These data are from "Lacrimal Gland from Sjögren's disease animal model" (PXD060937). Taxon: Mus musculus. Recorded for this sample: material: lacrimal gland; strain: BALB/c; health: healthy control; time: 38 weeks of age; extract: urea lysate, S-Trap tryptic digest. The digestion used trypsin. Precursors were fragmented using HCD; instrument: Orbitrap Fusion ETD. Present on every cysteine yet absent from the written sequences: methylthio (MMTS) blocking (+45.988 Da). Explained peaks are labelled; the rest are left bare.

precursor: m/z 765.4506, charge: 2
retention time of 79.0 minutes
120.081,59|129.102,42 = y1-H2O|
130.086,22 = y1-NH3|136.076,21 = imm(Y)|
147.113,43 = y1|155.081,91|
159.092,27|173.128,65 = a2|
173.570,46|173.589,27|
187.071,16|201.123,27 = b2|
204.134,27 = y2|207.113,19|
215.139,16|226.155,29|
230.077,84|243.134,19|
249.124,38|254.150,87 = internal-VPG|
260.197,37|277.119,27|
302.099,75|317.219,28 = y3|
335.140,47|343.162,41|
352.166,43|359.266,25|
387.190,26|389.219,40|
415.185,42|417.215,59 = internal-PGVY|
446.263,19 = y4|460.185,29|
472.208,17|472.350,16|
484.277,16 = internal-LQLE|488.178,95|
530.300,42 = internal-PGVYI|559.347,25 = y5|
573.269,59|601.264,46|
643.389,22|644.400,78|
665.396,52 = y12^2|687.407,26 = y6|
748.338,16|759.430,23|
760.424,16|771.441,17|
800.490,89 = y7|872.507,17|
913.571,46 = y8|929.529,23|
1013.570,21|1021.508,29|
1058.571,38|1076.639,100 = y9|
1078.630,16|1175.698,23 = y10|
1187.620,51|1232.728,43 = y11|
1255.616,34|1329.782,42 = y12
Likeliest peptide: TVPGVYILQLEIGK [high, 99%]
Modified residues: none | Formula: C72H120N16O20 | Precursor error: +0.1 ppm | Matched intensity: 38% | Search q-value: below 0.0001 | Stretches of unproven order: T1-V2